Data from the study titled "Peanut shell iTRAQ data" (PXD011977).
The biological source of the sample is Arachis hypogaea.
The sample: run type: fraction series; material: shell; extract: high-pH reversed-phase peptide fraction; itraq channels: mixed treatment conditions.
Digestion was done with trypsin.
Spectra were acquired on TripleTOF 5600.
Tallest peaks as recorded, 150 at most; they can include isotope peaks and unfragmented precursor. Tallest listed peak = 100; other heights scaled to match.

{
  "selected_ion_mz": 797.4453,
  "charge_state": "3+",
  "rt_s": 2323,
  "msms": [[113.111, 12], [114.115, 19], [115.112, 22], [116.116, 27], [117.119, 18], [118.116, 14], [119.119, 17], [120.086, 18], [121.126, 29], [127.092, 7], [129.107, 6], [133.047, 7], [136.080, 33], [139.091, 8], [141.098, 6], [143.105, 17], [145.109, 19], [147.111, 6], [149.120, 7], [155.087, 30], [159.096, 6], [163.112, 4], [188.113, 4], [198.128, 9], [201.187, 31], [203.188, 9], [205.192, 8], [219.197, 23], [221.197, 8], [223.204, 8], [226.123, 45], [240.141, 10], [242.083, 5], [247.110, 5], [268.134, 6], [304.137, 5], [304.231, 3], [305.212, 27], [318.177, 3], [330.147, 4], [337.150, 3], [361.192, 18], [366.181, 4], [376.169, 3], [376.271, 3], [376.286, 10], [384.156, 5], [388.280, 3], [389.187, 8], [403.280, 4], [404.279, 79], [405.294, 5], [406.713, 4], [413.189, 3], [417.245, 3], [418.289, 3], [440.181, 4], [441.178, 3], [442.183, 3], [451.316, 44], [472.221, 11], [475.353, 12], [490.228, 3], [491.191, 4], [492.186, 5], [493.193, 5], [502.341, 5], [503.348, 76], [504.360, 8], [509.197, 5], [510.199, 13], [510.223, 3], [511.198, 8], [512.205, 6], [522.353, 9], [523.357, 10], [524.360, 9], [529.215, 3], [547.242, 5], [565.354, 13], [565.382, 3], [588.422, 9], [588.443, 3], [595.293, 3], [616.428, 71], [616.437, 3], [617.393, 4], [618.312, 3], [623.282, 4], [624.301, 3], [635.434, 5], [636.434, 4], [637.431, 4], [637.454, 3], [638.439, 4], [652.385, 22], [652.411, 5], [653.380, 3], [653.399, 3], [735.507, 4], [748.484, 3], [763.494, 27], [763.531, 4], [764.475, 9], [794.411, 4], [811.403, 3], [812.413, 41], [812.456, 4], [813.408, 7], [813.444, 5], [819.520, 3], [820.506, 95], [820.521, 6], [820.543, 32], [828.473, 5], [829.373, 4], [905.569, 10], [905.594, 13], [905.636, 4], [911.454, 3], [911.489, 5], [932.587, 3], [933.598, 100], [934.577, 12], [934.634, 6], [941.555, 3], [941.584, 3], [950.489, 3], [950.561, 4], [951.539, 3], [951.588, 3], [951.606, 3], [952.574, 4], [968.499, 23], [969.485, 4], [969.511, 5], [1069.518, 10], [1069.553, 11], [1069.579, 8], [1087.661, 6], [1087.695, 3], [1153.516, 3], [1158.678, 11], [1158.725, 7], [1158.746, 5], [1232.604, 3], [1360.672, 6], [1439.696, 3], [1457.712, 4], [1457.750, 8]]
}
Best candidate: [iTRAQ8plex]-VVIFGLPGAYTGVC[Carbamidomethyl]SNK[iTRAQ8plex] - confident, 99%
Modified residues: an iTRAQ 8-plex tag on the N-terminus, carbamidomethylation on C14 and an iTRAQ 8-plex tag on K17
Explained intensity: 45%
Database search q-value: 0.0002
Observed mass: 2389.314 Da
Assignments: y1 = 451.32; y2 = 565.35; y3 = 652.39; y4 = 812.41; y4²⁺ = 406.71; y5 = 911.49; y6 = 968.50; y7 = 1069.55; y8 = 1232.60; y10 = 1360.67; y11 = 1457.75; b1 = 404.28; b2 = 503.35; b3 = 616.43; b4 = 763.49; b5 = 820.52; b6 = 933.60; b8 = 1087.70; b9 = 1158.73; y4-H2O = 794.41; y6-H2O = 950.49; y11-H2O = 1439.70; a1 = 376.29; a2 = 475.35; a3 = 588.44; a4 = 735.51; internal IFG = 318.18; internal VIFG = 417.25; internal PGAYT = 490.23; cleaved tag = 305.21; reporter = 113.11; reporter = 114.12; reporter = 115.11; reporter = 116.12; reporter = 117.12; reporter = 118.12; reporter = 119.12; y6 13C = 969.51